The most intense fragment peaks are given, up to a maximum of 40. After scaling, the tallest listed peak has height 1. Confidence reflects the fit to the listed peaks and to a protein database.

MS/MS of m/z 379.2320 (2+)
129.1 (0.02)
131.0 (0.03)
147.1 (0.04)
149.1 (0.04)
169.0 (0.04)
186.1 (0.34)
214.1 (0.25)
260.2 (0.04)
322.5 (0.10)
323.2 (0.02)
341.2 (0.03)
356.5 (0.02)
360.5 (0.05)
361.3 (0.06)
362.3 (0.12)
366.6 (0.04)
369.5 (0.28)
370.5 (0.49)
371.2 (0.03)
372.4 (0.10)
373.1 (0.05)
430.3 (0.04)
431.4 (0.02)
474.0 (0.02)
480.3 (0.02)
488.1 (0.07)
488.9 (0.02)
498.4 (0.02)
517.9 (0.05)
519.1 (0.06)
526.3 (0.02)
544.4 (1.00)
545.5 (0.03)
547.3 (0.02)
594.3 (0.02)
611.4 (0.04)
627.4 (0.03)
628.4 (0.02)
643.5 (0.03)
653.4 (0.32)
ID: NVNAVLK
Probability: 0.98
Calculated monoisotopic mass: 756.4494 Da
Error: +0.1 ppm
Bond coverage: 5 of 6
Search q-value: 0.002
Organism: Clostridioides difficile
Neutral mass: 756.449 Da
Residues the ladder does not order: A4-V5
Marked peaks: 147.1 [y1 +K] | 260.2 [y2 +L] | 430.3 [y4 +AV] | 544.4 [y5 +N] | 643.5 [y6 +V] | 322.5 [y6++] | 214.1 [b2 +NV] | 498.4 [b5 +NAV] | 611.4 [b6 +L] | 129.1 [y1-H2O] | 480.3 [b5-H2O] | 594.3 [b6-NH3] | 186.1 [a2] | 370.5 [precursor-H2O++] | 545.5 [y5 M+1]

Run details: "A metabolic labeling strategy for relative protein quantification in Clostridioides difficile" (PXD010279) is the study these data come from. Biological source: Clostridioides difficile 630. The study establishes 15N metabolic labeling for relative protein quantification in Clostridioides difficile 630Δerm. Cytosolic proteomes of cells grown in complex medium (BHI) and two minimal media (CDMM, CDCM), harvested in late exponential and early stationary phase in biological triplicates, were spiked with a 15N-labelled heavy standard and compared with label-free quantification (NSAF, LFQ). Recorded for this sample: strain: 630Δerm; material: cells; extract: cytosolic protein fraction; medium: brain heart infusion (BHI) complex medium; time: late exponential phase; internal standard: 15N-labelled cells grown on 15N-CDCM. Digestion: trypsin. The fragmentation method was CID, and the measurements were made on LTQ Orbitrap Velos. Low-resolution MS/MS; allow 0.5 m/z on fragment masses.